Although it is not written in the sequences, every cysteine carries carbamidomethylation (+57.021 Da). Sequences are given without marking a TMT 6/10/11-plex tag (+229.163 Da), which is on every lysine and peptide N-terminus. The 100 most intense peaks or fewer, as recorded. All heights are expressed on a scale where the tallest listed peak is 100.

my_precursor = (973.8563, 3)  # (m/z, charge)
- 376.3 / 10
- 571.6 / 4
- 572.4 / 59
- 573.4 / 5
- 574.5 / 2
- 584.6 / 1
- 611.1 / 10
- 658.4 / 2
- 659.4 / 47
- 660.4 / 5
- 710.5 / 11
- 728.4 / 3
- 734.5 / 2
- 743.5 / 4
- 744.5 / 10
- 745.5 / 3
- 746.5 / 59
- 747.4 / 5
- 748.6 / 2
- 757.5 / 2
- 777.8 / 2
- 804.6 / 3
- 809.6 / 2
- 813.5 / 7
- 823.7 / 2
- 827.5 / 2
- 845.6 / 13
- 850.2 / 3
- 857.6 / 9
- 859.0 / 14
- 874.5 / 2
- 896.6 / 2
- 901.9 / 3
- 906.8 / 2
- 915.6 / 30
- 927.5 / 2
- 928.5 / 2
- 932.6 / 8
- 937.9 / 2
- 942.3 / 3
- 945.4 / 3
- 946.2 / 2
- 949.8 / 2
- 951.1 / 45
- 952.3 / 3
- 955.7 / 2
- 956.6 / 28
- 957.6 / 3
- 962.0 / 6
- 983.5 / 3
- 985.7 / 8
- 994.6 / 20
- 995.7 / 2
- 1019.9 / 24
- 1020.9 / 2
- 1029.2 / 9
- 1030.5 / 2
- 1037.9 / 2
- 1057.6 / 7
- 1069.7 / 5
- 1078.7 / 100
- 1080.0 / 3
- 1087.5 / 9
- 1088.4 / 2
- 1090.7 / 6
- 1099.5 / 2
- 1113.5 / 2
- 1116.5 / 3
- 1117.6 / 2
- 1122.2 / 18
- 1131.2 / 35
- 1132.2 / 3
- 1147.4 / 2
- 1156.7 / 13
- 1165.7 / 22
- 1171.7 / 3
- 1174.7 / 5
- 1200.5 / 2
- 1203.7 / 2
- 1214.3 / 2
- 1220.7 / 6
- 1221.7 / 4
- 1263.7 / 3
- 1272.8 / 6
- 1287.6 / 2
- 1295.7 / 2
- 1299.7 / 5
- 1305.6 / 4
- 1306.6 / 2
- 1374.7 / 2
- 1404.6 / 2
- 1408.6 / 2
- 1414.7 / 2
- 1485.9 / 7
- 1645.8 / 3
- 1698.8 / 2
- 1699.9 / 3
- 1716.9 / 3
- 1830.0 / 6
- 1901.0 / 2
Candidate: TDQGILVTNQDACALASSVSSPVK (99%)
Calculated mass: 2918.5425 Da
Error: +1.6 ppm
Source protein: MAX gene-associated protein (MGA, Q8IWI9)
Location: 36-59
Protein's organism: Homo sapiens
Matched peaks:
376.3  y1
572.4  y3
573.4  y3 iso1
659.4  y4
660.4  y4 iso1
743.5  b12^2+
744.5  b5
745.5  b5 iso1
746.5  y5
747.4  y5 iso1
823.7  b13^2+
845.6  y6
857.6  b6
859.0  b14^2+
915.6  b15^2+ or y7-17
932.6  y7
951.1  b16^2+
956.6  b7
957.6  b7 iso1
985.7  b17-18^2+
994.6  b17^2+
1029.2  b18-18^2+
1057.6  b8
1078.7  b19-18^2+
1087.5  b19^2+
1090.7  y9
1122.2  b20-18^2+
1131.2  b20^2+
1165.7  b21-18^2+
1171.7  b9
1174.7  b21^2+
1203.7  y10
1263.7  b23-18^2+
1272.8  b23^2+
1299.7  b10
1414.7  b11
1485.9  b12
1645.8  b13
1699.9  b14-17
1716.9  b14
1830.0  b15
1901.0  b16

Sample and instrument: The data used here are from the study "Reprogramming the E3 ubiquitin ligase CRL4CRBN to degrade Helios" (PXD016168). Sample source (organism): Homo sapiens. Conditions of this sample: run type: fraction series; strain: Jurkat; material: cells; health: T-cell acute lymphoblastic leukemia cell line; time: 4 hours; tmt channels: vehicle (DMSO) x3, ALV1 1 µM, ALV2 1 µM; fraction: 24. The peptides come from proteins digested with trypsin. Instrument = Orbitrap Fusion Lumos; fragmentation = CID. MS2 resolution: low (0.5 m/z tolerance).